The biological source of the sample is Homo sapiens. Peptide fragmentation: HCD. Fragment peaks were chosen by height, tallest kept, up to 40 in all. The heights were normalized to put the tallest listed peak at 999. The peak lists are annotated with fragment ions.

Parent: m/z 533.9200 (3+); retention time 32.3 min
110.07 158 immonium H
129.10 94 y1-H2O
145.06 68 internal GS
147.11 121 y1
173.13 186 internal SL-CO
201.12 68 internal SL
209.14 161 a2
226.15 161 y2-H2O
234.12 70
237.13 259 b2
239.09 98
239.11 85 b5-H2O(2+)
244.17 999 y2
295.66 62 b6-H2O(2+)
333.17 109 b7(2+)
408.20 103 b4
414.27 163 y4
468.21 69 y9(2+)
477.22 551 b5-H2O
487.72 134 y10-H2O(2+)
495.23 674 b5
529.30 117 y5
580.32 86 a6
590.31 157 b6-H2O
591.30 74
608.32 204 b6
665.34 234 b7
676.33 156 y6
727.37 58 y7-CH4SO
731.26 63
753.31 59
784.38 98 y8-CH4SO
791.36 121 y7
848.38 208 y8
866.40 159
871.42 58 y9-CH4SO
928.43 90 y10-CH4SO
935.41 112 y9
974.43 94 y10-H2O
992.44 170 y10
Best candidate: HVNGSLGSGDM(ox)DGLPK
ID confidence: 0.99
Mods: oxidation on M11 | Mass error: +1.4 ppm | From protein: Single-stranded DNA-binding protein 4 (SSBP4, Q9BWG4) | Position in protein: 325-340 | Observed mass: 1598.738 Da